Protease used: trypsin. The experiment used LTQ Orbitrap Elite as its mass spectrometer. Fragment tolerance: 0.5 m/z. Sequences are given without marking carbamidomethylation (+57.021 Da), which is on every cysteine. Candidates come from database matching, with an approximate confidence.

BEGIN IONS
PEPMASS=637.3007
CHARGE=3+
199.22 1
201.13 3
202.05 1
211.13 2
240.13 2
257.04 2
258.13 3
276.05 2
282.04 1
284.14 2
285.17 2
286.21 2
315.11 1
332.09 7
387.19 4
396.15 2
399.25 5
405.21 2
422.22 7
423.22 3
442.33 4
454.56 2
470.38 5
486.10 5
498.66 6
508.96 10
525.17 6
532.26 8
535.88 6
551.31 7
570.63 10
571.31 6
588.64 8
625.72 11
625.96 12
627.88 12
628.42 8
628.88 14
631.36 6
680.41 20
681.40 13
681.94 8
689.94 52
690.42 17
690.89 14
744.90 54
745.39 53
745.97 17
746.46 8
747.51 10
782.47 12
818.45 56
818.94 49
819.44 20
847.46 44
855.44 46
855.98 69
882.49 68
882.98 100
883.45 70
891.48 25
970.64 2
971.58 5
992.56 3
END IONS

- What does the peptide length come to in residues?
  16 residues.

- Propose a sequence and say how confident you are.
  SISEDEGRRAEEEFQK
ID confidence: 99%
Lower-ranked matches: -

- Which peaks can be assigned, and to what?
  422.22: y3+ +FQK | 625.72: y10++ | 689.94: y11++ +E | 747.51: y12++ +D | 855.44: y14++ +SE | 570.63: y14+++ | 201.13: b2+ +SI | 532.26: b5+ +SED | 744.90: b13++ | 818.45: b14++ +F | 882.49: b15++ +Q | 258.13: y2-NH3+ | 399.25: b4-H2O+ | 680.41: y5+ or b12++ | 631.36: precursor-H2O+++ | 423.22: y3+ iso1

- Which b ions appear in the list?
  b2, b5, b13, b14 and b15.

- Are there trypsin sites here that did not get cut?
  The number of missed sites is 2: after R8 and R9.

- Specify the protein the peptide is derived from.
  Ribosome-recycling factor (frr, A0A1E7YJT3), residues 148 to 163.